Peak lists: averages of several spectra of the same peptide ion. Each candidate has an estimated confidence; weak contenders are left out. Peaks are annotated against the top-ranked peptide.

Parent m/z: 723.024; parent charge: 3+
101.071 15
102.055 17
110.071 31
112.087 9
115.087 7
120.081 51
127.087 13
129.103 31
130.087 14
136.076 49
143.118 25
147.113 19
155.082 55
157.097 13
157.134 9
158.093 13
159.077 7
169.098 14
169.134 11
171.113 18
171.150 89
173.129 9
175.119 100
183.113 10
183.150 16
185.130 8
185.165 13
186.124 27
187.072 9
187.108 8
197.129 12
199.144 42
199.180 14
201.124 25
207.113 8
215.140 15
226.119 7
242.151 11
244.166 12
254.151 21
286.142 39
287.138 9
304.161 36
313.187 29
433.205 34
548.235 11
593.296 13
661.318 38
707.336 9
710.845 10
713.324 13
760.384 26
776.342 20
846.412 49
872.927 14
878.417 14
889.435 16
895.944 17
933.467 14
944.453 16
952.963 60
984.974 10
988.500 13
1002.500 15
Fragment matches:
102.055,immonium E
112.087,immonium R-17
158.093,y1-17
171.150,a2
175.119,y1
199.144,b2
287.138,y2-17
304.161,y2
313.187,b3
433.205,y3
548.235,y4
661.318,y5
776.342,y6
846.412,y15-64^2+
878.417,y15^2+
889.435,y7
933.467,b9
952.963,y17-64^2+
984.974,y17^2+
988.500,y8
Proposed sequence: VVNVGDVVEVM[Oxidation]VLDIDEER with a sodium ion in place of a proton (+21.982 Da); the site is not settled
Confidence: 99%
Alternative assignments: none
From protein: Small ribosomal subunit protein bS1 (rpsA, P0AG67); Protein's organism: Escherichia coli

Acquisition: Sample species: Escherichia coli. Fragmented by HCD.